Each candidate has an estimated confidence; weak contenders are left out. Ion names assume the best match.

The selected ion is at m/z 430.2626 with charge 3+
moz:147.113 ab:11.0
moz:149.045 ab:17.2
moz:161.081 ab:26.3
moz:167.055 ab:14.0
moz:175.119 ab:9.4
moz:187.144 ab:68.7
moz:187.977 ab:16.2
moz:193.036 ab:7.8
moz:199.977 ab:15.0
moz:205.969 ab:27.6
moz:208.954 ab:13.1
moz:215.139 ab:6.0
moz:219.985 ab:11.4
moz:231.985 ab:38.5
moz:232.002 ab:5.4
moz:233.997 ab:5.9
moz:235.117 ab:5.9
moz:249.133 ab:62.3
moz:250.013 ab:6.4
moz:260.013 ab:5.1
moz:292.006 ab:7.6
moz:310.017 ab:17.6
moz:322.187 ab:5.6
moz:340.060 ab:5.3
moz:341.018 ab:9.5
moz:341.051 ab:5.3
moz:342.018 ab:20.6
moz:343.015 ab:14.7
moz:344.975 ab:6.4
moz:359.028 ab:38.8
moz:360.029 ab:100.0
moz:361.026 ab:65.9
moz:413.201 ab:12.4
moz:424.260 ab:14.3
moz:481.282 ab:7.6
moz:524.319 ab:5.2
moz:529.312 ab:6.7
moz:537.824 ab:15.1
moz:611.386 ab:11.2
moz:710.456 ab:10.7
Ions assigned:
147.11 → y1 +K
611.39 → y5
710.46 → y6 +V
424.26 → y7^2+ +H
481.28 → y8^2+ +N
537.82 → y9^2+ +L
215.14 → b2 +TI
529.31 → y9-17^2+
187.14 → a2
Assignment: TILNHVLH(ox)VVK (likely)
Neutral mass: 1287.766 Da

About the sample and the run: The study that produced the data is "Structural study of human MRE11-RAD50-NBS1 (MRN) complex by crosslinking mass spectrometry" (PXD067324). Sample organism: Homo sapiens. Recorded for this sample: material: purified recombinant MRN complex with ATM and DNA; strain: Expi293F (expression host); treatment: BS3 crosslinking with 80 bp dsDNA, ATP and ATM; extract: in-gel trypsin digest. Cleavage enzyme: trypsin. Data were collected on Orbitrap Exploris 480. The peak lists were processed by MaxQuant, which moves fragments of known charge to their 1+ m/z.